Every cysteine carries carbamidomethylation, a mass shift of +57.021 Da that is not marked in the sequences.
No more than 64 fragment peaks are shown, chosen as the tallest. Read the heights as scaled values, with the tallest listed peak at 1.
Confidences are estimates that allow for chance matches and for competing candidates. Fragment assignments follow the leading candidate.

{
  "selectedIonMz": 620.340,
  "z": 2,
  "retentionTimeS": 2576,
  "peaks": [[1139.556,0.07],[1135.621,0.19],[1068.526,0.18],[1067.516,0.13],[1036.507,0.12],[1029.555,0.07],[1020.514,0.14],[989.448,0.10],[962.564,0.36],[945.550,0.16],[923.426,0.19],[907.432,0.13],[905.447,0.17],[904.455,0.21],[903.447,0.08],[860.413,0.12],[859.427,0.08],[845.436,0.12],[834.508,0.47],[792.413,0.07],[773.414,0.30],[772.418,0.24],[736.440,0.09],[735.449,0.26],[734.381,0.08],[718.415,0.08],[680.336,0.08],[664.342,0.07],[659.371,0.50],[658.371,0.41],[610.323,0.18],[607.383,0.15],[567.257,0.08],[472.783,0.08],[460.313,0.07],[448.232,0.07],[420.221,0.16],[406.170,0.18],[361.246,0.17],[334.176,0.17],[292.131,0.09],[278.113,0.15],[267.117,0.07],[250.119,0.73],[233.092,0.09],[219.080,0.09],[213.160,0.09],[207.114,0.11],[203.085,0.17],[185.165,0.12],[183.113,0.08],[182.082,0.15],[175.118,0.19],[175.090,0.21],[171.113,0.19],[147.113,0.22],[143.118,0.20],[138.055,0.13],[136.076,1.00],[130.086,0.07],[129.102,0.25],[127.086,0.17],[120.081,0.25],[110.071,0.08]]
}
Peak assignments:
  147.113 y1 +K
  361.246 y3 +TL
  460.313 y4 +V
  607.383 y5 +F
  735.449 y6 +Q
  834.508 y7 +V
  962.564 y8 +Q
  278.113 b2 +NY
  406.170 b3 +Q
  129.102 y1-H2O
  130.086 y1-NH3
  718.415 y6-NH3
  945.550 y8-NH3
  472.783 y8-H2O(2+)
  250.119 a2
  120.081 immonium F
  136.076 immonium Y
Best hit: NYQVQFVTLK [very strong, 99%]
Modified residues: none; Backbone bonds with an ion: 7 of 9; Source protein: General transcription factor 3C polypeptide 4 (GTF3C4, Q9UKN8); Species: Homo sapiens; Residues the ladder does not order: N1-Y2, T8-L9

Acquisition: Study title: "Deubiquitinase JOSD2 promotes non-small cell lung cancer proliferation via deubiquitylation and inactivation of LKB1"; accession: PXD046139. Organism(s): Homo sapiens. Recorded for this sample: material: cell lysate affinity pull-down. Proteolytic enzyme: trypsin. Peptides were fragmented with HCD and the spectra were recorded on Q Exactive Plus.